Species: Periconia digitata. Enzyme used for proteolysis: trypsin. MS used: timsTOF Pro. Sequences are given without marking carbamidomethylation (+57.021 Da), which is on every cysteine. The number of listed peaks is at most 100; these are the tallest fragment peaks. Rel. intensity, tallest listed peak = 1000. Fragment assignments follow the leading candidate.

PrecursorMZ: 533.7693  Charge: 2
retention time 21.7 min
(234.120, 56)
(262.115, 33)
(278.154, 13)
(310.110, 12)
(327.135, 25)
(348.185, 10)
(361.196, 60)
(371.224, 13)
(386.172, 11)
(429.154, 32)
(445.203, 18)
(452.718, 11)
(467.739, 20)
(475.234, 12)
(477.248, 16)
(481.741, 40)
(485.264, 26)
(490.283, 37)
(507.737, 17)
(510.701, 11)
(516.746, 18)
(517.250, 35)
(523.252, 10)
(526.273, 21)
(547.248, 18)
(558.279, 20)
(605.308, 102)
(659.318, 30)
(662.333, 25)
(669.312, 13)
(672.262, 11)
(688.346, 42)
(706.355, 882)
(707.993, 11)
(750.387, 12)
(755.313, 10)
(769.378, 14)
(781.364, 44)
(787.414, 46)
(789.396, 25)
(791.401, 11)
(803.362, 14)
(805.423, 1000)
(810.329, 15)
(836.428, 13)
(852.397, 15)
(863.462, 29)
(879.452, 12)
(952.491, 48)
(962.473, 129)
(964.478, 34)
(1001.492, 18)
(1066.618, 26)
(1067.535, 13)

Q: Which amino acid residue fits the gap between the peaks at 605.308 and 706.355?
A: Subtraction gives 101.047, which matches the residue mass of threonine (T) (101.048).

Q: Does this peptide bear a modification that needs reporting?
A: No, none.

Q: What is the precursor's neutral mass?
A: 1065.524 Da, calculated as (m/z − 1.00728) × 2.

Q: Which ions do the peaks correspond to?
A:
ion	m/z
y4	490.283
y5	605.308
y6	706.355
y7	805.423
y8	952.491
b2	262.115
y6-H2O	688.346
y7-H2O	787.414
y8-H2O(2+)	467.739
b4-NH3	445.203
a2	234.120

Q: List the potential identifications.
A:
  NFVTDETLK (99%)

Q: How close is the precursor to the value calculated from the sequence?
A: The calculated m/z is 533.7744, so the error is -9.5 ppm.